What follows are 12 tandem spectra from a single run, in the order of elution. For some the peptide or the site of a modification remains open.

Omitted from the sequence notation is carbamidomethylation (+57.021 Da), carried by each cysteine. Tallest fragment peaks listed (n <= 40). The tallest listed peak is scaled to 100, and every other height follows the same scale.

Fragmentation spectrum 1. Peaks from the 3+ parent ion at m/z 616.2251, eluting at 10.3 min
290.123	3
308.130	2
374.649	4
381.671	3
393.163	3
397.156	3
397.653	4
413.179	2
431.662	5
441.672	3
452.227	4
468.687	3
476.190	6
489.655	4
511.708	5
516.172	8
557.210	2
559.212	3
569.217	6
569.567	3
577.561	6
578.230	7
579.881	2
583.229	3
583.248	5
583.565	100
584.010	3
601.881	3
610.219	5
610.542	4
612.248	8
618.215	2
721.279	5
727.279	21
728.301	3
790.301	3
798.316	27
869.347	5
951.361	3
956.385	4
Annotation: 452.227 (y3); 612.248 (y4); 727.279 (y5); 798.316 (y6); 869.347 (y7); 956.385 (y8); 721.279 (y12^2); 489.655 (b8^2); 618.215 (b11^2); 308.130 (b3-H3PO4); 397.156 (b7-H3PO4^2); 951.361 (b9-H3PO4); 476.190 (b9-H3PO4^2); 516.172 (b9-H2O^2); 511.708 (b10-H3PO4^2); 569.217 (b11-H3PO4^2); 583.565 (prec-H3PO4^3); 610.219 (prec-H2O^3); 610.542 (prec-NH3^3)
Proposed peptide: S[+79.9663]THTHSCSAADCYNR
Confidence: likely, 70%
Could also be: ST[+79.9663]HTHSCSAADCYNR [unlikely, 20%]; STHTHS[+79.9663]CSAADCYNR [unlikely, 5%]
Source protein: Shiftless antiviral inhibitor of ribosomal frameshifting protein (SHFL, Q9NUL5)

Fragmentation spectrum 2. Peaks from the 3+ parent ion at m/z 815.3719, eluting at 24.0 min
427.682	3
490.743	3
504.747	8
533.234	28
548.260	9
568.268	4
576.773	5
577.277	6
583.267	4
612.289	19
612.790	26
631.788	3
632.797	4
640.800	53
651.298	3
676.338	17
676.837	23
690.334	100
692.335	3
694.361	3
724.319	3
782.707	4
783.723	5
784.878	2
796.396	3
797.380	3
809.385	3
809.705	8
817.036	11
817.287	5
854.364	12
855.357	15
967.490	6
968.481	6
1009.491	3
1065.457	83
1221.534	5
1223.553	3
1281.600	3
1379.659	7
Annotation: 854.364 (y8); 427.682 (y8^2); 1065.457 (y10); 533.234 (y10^2); 1221.534 (y12); 694.361 (b6); 809.385 (b7); 504.747 (b9^2); 548.260 (b10^2); 576.773 (b11^2); 612.289 (b12^2); 640.800 (b13^2); 1379.659 (b14); 690.334 (b14^2); 967.490 (y10-H3PO4); 631.788 (b13-H2O^2); 782.707 (prec-H3PO4^3); 809.705 (prec-NH3^3); 577.277 (b11^2 isotope); 612.790 (b12^2 isotope)
Proposed peptide: REHASIDAQSGAGVPNPSTSAS[+79.9663]PK
Confidence: possible, 55%
Could also be: REHASIDAQSGAGVPNPSTS[+79.9663]ASPK [unlikely, 15%]; REHASIDAQSGAGVPNPS[+79.9663]TSASPK [unlikely, 10%]; REHASIDAQSGAGVPNPST[+79.9663]SASPK [unlikely, 5%]
Source protein: NAD-dependent protein deacetylase sirtuin-2 (SIRT2, Q8IXJ6)

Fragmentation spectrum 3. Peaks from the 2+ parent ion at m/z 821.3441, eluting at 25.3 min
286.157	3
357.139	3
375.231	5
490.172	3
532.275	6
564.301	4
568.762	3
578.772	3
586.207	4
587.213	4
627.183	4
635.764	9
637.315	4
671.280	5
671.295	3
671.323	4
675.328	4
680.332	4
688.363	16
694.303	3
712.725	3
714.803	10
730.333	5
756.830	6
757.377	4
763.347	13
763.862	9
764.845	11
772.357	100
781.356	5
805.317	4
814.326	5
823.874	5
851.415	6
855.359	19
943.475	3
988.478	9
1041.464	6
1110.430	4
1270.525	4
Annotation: 532.275 (y6); 851.415 (y9); 988.478 (y10); 680.332 (y14^2); 1110.430 (b10); 671.323 (y14-H2O^2); 772.357 (prec-H3PO4^2)
Proposed peptide: DS[+79.9663]SGNLHGYVAEGGAK
Confidence: possible, 50%
Could also be: DSS[+79.9663]GNLHGYVAEGGAK [possible, 40%]
Source protein: Aldehyde dehydrogenase family 16 member A1 (ALDH16A1, Q8IZ83)

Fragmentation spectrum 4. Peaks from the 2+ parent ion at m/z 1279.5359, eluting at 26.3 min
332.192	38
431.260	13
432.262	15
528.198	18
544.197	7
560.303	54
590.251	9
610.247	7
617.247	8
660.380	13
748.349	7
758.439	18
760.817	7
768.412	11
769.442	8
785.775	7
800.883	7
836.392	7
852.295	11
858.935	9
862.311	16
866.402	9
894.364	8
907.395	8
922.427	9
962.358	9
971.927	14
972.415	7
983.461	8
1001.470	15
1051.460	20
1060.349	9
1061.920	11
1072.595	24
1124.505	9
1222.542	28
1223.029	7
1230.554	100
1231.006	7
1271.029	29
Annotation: 332.192 (y3); 431.260 (y4); 560.303 (y5); 758.439 (y7); 1072.595 (y10); 962.358 (b9); 922.427 (y17-H3PO4^2); 1001.470 (y19-H3PO4^2); 528.198 (b5-H2O); 1230.554 (prec-H3PO4^2); 1271.029 (prec-NH3^2)
Proposed peptide: VDEDSAEDTQS[+79.9663]NDGKEVVEVGQK
Confidence: likely, 80%
Could also be: VDEDSAEDT[+79.9663]QSNDGKEVVEVGQK [unlikely, 5%]
Source protein: STE20-like serine/threonine-protein kinase (SLK, Q9H2G2)

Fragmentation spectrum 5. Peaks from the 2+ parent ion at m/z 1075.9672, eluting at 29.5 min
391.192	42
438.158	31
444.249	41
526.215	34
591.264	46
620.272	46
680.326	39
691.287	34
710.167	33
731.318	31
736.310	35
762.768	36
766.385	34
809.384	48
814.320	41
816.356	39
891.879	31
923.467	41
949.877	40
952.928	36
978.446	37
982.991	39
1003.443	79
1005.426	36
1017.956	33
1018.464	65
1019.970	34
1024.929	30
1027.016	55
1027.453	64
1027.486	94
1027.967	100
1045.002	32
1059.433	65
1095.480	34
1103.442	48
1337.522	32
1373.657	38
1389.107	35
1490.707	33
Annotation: 591.264 (y5); 736.310 (y13^2); 680.326 (b6); 809.384 (b7); 731.318 (y7-H3PO4); 1003.443 (y10-H3PO4)
Proposed peptide: IHVSDQELQSANAS[+79.9663]VDDSR
Confidence: possible, 55%
Could also be: IHVSDQELQSANASVDDS[+79.9663]R [unlikely, 25%]; IHVSDQELQS[+79.9663]ANASVDDSR [unlikely, 5%]
Source protein: Ubiquitin-like modifier-activating enzyme 1 (UBA1, P22314)

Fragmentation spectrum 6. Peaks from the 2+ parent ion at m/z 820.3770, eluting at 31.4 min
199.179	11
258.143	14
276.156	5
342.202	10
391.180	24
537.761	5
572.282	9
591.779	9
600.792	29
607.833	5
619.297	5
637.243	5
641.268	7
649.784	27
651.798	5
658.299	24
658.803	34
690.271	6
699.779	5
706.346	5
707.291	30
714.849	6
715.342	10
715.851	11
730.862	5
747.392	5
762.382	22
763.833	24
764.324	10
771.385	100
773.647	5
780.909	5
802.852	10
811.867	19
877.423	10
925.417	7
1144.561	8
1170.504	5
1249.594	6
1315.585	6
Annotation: 276.156 (y2); 391.180 (y3); 619.297 (y5); 747.392 (y6); 649.784 (y11^2); 707.291 (y12^2); 763.833 (y13^2); 342.202 (b3); 764.324 (b7); 1249.594 (b11); 258.143 (y2-H2O); 572.282 (y10-H3PO4^2); 600.792 (y11-H3PO4^2); 641.268 (y11-NH3^2); 1315.585 (y12-H3PO4); 658.299 (y12-H3PO4^2); 714.849 (y13-H3PO4^2); 199.179 (a2); 771.385 (prec-H3PO4^2); 811.867 (prec-NH3^2); 658.803 (y12-H3PO4^2 isotope)
Proposed peptide: LLDGPS[+79.9663]TEKDLDEK
Confidence: likely, 75%
Could also be: LLDGPST[+79.9663]EKDLDEK [unlikely, 25%]
Source protein: Transcription elongation factor A protein 1 (TCEA1, P23193)

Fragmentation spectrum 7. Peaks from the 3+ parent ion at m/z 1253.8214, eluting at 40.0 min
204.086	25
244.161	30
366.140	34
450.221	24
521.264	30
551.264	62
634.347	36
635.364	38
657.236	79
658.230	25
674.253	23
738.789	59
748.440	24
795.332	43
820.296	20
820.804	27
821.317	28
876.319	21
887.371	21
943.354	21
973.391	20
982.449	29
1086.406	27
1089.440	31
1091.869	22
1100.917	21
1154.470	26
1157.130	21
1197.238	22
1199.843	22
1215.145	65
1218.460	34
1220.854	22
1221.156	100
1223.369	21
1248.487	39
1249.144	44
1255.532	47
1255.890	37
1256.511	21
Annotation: 244.161 (y2); 521.264 (y4); 634.347 (y5); 1218.460 (b10); 674.253 (b11^2); 943.354 (b8-NH3); 1221.156 (prec-H3PO4^3)
Proposed peptide: TGEEREEEEEEQIS[+79.9663]ESES[+79.9663]EDEENEIIYNPK
Confidence: unlikely, 25%
Could also be: TGEEREEEEEEQIS[+79.9663]ES[+79.9663]ESEDEENEIIYNPK [unlikely, 20%]; TGEEREEEEEEQISES[+79.9663]ES[+79.9663]EDEENEIIYNPK [unlikely, 15%]

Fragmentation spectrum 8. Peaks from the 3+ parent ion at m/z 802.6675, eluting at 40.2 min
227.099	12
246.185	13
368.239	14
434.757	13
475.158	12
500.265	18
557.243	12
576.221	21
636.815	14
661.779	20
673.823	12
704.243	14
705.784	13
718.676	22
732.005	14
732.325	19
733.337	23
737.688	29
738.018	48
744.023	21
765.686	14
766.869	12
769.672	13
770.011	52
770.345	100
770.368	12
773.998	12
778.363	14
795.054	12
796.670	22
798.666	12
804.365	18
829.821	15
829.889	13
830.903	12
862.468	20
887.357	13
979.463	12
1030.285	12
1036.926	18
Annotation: 862.468 (y7); 500.265 (y8^2); 829.889 (y14^2); 704.243 (b11^2); 368.239 (b3-H3PO4); 770.011 (prec-H3PO4^3); 796.670 (prec-H2O^3); 770.345 (prec-H3PO4^3 isotope)
Proposed peptide: RKT[+79.9663]S[+79.9663]DANETEDHLESLICK
Confidence: possible, 40%
Could also be: RKTS[+79.9663]DANET[+79.9663]EDHLESLICK [unlikely, 10%]; RKT[+79.9663]SDANET[+79.9663]EDHLESLICK [unlikely, 5%]

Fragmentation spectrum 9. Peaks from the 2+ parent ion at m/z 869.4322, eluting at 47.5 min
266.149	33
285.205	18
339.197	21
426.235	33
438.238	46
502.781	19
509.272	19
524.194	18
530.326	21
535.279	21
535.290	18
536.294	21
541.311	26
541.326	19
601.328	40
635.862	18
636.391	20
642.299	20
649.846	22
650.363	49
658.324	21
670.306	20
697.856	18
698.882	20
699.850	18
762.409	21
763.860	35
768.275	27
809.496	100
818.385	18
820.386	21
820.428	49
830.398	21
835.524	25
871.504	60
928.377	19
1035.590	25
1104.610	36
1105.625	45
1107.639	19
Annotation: 530.326 (y5); 871.504 (y8); 768.275 (b6); 426.235 (b4-H3PO4); 670.306 (b6-H3PO4); 820.428 (prec-H3PO4^2)
Proposed peptide: VKDT[+79.9663]EDVPMILVGNK
Confidence: probable, 90%
Source protein: Ras-related protein Rap-1A (RAP1A, P62834)

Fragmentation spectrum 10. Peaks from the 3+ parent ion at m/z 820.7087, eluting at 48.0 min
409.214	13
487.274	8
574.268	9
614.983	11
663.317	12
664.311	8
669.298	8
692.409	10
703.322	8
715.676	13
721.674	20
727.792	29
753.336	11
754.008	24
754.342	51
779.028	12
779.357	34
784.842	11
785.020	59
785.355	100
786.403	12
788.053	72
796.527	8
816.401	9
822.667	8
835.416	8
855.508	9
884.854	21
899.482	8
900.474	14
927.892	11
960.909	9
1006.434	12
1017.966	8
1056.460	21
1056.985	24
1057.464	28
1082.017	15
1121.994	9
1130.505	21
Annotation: 409.214 (y3); 692.409 (y6); 960.909 (y16^2); 1130.505 (y19^2); 884.854 (b15^2); 1121.994 (y19-NH3^2); 663.317 (b12-H3PO4^2); 788.053 (prec-H3PO4^3)
Proposed peptide: SLPELDRDKSDS[+79.9663]DTEGLLFSR
Confidence: possible, 50%
Could also be: SLPELDRDKS[+79.9663]DSDTEGLLFSR [unlikely, 30%]; SLPELDRDKSDSDT[+79.9663]EGLLFSR [unlikely, 5%]
Source protein: Band 4.1-like protein 1 (EPB41L1, Q9H4G0)

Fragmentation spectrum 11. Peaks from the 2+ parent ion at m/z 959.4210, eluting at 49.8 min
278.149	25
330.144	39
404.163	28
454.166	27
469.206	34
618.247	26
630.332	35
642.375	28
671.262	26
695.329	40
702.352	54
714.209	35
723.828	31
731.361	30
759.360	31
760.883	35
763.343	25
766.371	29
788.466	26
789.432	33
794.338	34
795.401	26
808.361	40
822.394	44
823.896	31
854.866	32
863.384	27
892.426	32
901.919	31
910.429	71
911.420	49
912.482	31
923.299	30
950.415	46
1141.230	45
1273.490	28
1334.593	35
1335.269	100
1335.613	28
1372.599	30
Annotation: 278.149 (y2); 788.466 (y8); 808.361 (y19^2); 618.247 (b9); 630.332 (y15-H3PO4^2); 702.352 (y17-H3PO4^2); 759.360 (y19-H3PO4^2); 863.384 (y21-H2O^2); 1372.599 (b19-H3PO4); 910.429 (prec-H3PO4^2); 950.415 (prec-H2O^2)
Proposed peptide: SSGAGGGSGSGGSGS[+79.9663]GGLIGLMK
Confidence: unlikely, 25%
Could also be: SSGAGGGSGSGGS[+79.9663]GSGGLIGLMK [unlikely, 25%]; SSGAGGGSGS[+79.9663]GGSGSGGLIGLMK [unlikely, 25%]; SSGAGGGS[+79.9663]GSGGSGSGGLIGLMK [unlikely, 15%]
Source protein: E3 ubiquitin-protein ligase CBL (CBL, P22681)

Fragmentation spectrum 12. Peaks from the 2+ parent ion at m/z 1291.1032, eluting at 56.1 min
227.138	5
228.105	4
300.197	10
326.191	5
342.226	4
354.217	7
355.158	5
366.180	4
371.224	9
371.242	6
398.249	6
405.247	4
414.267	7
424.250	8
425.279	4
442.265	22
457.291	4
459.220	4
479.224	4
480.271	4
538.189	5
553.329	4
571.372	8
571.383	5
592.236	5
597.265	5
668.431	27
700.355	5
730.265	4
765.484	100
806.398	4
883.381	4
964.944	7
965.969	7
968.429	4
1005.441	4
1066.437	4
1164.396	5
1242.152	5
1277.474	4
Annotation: 571.383 (y5); 668.431 (y6); 765.484 (y7); 371.224 (b4); 442.265 (b5); 964.944 (y17-H3PO4^2); 424.250 (b5-H2O); 414.267 (a5); 355.158 (internal PEQ); 405.247 (internal PPPL)
Proposed peptide: ASLVALPEQTAS[+79.9663]EEET[+79.9663]PPPLLTK
Confidence: possible, 55%
Could also be: ASLVALPEQT[+79.9663]ASEEET[+79.9663]PPPLLTK [unlikely, 25%]; ASLVALPEQT[+79.9663]AS[+79.9663]EEETPPPLLTK [unlikely, 5%]
Source protein: Apoptotic chromatin condensation inducer in the nucleus (ACIN1, Q9UKV3)

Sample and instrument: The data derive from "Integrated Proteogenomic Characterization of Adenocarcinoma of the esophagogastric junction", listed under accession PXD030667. The analysed material came from Homo sapiens. The protease here was trypsin. Instrument for these spectra: autoflex.